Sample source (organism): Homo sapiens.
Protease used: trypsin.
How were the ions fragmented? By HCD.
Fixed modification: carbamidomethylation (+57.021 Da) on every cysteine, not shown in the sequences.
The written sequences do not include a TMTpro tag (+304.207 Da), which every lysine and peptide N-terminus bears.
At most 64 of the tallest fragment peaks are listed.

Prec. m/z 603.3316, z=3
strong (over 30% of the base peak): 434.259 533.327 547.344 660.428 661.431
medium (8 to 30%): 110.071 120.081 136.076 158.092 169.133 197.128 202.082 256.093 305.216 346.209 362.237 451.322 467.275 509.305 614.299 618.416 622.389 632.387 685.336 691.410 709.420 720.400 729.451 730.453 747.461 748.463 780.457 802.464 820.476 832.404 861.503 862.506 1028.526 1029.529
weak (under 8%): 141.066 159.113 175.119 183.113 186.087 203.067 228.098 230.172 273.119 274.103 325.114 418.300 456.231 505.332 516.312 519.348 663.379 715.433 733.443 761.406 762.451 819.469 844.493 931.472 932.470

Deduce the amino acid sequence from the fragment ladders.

The neutral mass of the precursor (m/z 603.3316, 3+) is 1806.973 Da.

Beginning at water plus a proton (19.018), read the y ions from the C-terminus:
y1 175.119: +156.101 = R
y(n) 456.231: +281.112 = an unresolved gap
y(n) 614.299: +158.068 = a gap consistent with A + S, or G + T
y(n) 685.336: +71.037 = A
y(n) 832.404: +147.068 = F
y(n) 931.472: +99.068 = V
y(n) 1028.526: +97.054 = P
Mass difference, last y ion to MH+: 779.45 = an unresolved gap

From the N-terminus, the b series, with one proton (1.007) as its origin:
b1 362.237: +361.230 = G with the terminal +304.21
b2 509.305: +147.068 = F
b3 622.389: +113.084 = L/I
b4 709.420: +87.031 = S
b5 780.457: +71.037 = A

Together the steps give GFLSAPVFA[158.068 Da][281.112 Da]R, with each open stretch written as its mass. Any L could be I.

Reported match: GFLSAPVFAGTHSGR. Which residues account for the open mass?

The gap of 158.068 is GT, calculated 158.069.
The gap of 281.112 is HSG, calculated 281.112.
The whole peptide comes to 1806.970 Da, against 1806.973 measured.

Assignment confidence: 99%
What each peak is: 175.12 is y1 | 456.23 is y4 | 614.30 is y6 | 685.34 is y7 | 832.40 is y8 | 931.47 is y9 | 1028.53 is y10 | 362.24 is b1 | 509.31 is b2 | 622.39 is b3 | 709.42 is b4 | 780.46 is b5 | 158.09 is y1-NH3 | 691.41 is b4-H2O | 762.45 is b5-H2O | 110.07 is immonium H | 120.08 is immonium F | 305.22 is intact tag | 932.47 is y9 13C
Likely co-fragmented peptide: GPGFGVQAGL/2 at m/z 603.84, with 516.31 is b3 | 663.38 is b4 | 720.40 is b5 | 819.47 is b6